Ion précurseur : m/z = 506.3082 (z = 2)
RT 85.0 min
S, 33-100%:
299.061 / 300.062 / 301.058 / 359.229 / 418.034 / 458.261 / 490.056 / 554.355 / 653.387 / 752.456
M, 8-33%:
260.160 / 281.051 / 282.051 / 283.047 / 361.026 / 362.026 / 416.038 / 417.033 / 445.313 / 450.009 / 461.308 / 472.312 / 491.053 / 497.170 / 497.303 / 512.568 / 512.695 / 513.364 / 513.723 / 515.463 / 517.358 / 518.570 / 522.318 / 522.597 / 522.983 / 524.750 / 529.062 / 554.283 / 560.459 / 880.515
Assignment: IETPVLVQL (confidence 85%)
Modified residues: none
Backbone bonds with an ion: 4 of 8
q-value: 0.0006
Protein: Period circadian protein homolog 2 (PER2, O15055)
Position in protein: 362-370
Species: Homo sapiens
Precursor neutral mass: 1010.602 Da
What each peak is:
y2: 260.160
y3: 359.229
y4: 472.312
b6: 653.387
b7: 752.456
b8: 880.515
y5-NH3: 554.355
precursor-H2O 2+: 497.303

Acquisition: Sample species: Homo sapiens. Recorded for this sample: material: tumor tissue; clinical group: clear cell renal cell carcinoma; extract: HLA class I peptides (W6/32 immunoprecipitation). These are peptides measured without any protease digest. Measured on LTQ Orbitrap (CID).